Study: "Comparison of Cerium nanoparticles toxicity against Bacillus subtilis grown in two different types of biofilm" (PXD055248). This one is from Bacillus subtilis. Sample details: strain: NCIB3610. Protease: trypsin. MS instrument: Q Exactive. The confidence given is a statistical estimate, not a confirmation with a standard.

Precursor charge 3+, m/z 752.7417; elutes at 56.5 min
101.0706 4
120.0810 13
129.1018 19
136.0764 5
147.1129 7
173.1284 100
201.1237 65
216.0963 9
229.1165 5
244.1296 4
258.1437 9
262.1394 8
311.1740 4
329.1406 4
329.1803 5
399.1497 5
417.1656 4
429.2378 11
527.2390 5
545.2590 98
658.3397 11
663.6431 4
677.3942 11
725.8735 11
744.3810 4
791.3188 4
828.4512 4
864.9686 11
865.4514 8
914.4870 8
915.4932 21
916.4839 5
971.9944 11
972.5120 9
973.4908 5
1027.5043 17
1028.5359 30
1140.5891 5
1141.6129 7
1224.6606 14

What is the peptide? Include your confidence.
TVIDVNFDKPVISGLIPGEDK
Est. probability: 0.99
Also possible: none found

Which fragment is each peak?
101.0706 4 unknown
120.0810 13 imm. F
129.1018 19 y1-H2O
136.0764 5 unknown
147.1129 7 y1
173.1284 100 a2
201.1237 65 b2
216.0963 9 y4-NH3++
229.1165 5 int(ID)
244.1296 4 y2-H2O
258.1437 9 int(ISG)
262.1394 8 y2
311.1740 4 unknown
329.1406 4 unknown
329.1803 5 unknown
399.1497 5 int(PGED)
417.1656 4 unknown
429.2378 11 b4
527.2390 5 y5-H2O
545.2590 98 y5
658.3397 11 y6
663.6431 4 unknown
677.3942 11 unknown
725.8735 11 unknown
744.3810 4 unknown
791.3188 4 unknown
828.4512 4 y8
864.9686 11 y16++
865.4514 8 unknown
914.4870 8 y17++
915.4932 21 y9
916.4839 5 unknown
971.9944 11 y18++
972.5120 9 unknown
973.4908 5 unknown
1027.5043 17 unknown
1028.5359 30 y19++
1140.5891 5 unknown
1141.6129 7 unknown
1224.6606 14 y12

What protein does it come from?
Bacillopeptidase F (bpr, P16397), residues 1319 to 1339.

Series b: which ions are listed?
b2 and b4.